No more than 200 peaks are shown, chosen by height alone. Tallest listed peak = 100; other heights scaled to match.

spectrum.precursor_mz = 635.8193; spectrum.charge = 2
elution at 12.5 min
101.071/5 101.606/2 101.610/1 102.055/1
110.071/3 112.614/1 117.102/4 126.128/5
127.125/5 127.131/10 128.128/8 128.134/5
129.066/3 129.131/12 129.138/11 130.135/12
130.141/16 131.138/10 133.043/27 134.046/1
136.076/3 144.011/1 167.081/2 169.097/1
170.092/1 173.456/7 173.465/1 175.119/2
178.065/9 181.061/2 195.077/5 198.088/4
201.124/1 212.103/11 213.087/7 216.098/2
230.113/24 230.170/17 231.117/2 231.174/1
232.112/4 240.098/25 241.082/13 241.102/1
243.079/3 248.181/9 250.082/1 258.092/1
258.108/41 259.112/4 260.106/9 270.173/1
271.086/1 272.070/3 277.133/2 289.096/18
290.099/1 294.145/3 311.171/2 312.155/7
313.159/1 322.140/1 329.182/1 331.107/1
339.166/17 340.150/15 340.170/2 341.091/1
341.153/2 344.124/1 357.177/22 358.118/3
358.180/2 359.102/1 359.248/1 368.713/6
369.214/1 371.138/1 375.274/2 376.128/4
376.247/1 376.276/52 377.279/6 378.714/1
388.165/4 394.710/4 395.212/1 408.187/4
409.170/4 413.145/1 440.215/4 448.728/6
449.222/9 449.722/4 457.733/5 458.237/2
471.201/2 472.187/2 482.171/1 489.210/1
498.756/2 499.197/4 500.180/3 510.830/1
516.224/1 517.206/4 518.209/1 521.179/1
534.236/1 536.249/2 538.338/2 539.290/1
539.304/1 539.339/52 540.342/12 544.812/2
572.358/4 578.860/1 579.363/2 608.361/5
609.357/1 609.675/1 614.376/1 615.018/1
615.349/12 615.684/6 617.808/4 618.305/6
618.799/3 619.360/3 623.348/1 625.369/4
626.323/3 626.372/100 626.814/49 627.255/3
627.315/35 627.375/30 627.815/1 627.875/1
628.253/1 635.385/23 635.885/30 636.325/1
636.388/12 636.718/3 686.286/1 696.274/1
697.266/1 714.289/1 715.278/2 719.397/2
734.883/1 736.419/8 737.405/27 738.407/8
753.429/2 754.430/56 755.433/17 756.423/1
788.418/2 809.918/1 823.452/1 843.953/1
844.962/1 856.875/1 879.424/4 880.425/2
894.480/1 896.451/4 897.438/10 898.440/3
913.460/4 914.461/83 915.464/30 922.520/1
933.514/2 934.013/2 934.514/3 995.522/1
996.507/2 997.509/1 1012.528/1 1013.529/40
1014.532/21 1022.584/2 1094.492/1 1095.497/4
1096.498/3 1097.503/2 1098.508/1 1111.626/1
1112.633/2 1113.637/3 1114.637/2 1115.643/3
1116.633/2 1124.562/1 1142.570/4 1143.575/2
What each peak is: 376.276 (y1 +K[+229.1629]) | 539.339 (y2 +Y) | 626.372 (y3 +S) | 754.430 (y4 +Q) | 914.461 (y5 +C[+57.0215]) | 457.733 (y5²⁺) | 1013.529 (y6 +V) | 1142.570 (y7 +E) | 258.108 (b2 +QE) | 357.177 (b3 +V) | 517.206 (b4 +C[+57.0215]) | 359.248 (y1-NH3) | 608.361 (y3-H2O) | 736.419 (y4-H2O) | 737.405 (y4-NH3) | 368.713 (y4-H2O²⁺) | 896.451 (y5-H2O) | 897.438 (y5-NH3) | 448.728 (y5-H2O²⁺) | 449.222 (y5-NH3²⁺) | 995.522 (y6-H2O) | 996.507 (y6-NH3) | 498.756 (y6-NH3²⁺) | 1124.562 (y7-H2O) | 240.098 (b2-H2O) | 241.082 (b2-NH3) | 339.166 (b3-H2O) | 340.150 (b3-NH3) | 499.197 (b4-H2O) | 500.180 (b4-NH3) | 627.255 (b5-H2O) | 714.289 (b6-H2O) | 715.278 (b6-NH3) | 101.071 (a1) | 230.113 (a2) | 329.182 (a3) | 489.210 (a4) | 626.814 (precursor-H2O²⁺) | 198.088 (int. QS-H2O) | 216.098 (int. QS) | 232.112 (int. VC[+57.0215]-CO) | 260.106 (int. VC[+57.0215]) | 289.096 (int. C[+57.0215]Q) | 358.118 (int. C[+57.0215]QS-H2O) | 376.128 (int. C[+57.0215]QS) | 388.165 (int. VC[+57.0215]Q) | 102.055 (imm. E) | 133.043 (imm. C(cam)) | 136.076 (imm. Y) | 230.170 (intact tag) | 126.128 (reporter ion) | 127.125 (reporter ion) | 127.131 (reporter ion) | 128.128 (reporter ion) | 128.134 (reporter ion) | 129.131 (reporter ion) | 129.138 (reporter ion) | 130.135 (reporter ion) | 130.141 (reporter ion) | 131.138 (reporter ion) | 134.046 (imm. C(cam) M+1) | 231.117 (a2 M+1) | 231.174 (intact tag M+1) | 241.102 (b2-H2O M+1) | 259.112 (b2 M+1) | 290.099 (int. C[+57.0215]Q M+1) | 340.170 (b3-H2O M+1) | 341.153 (b3-NH3 M+1) | 358.180 (b3 M+1) | 369.214 (y4-H2O²⁺ M+1) | 377.279 (y1 M+1) | 449.722 (y5-NH3²⁺ M+1) | 458.237 (y5²⁺ M+1) | 518.209 (b4 M+1) | 540.342 (y2 M+1) | 627.315 (precursor-H2O²⁺ M+1) | 627.815 (precursor-H2O²⁺ M+2) | 738.407 (y4-NH3 M+1) | 755.433 (y4 M+1) | 898.440 (y5-NH3 M+1) | 915.464 (y5 M+1) | 997.509 (y6-NH3 M+1) | 1014.532 (y6 M+1) | 1143.575 (y7 M+1)
Top hit: QEVC[+57.0215]QSYK[+229.1629]
Est. probability: 0.99
Modified residues: carbamidomethylation on C4 and a TMT 6/10/11-plex tag on K8
Chemical formula: C51[13C]4H88N13[15N]O18S
Calculated monoisotopic mass: 1269.6226 Da
Precursor mass error: +1.1 ppm
Intensity explained: 74%
Backbone bonds with an ion: 7 of 7
Source protein: Annexin A6 (ANXA6, P08133)
Location: 56-63
Species: Homo sapiens
Observed mass: 1269.624 Da
Order not shown by the fragments: none

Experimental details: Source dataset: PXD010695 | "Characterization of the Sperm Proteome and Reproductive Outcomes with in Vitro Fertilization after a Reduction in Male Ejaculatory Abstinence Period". Biological source: Homo sapiens. Experimental condition: material: sperm from semen; clinical group: normal. Enzyme: trypsin. Tandem mass spectra were obtained on Orbitrap Fusion by means of HCD fragmentation.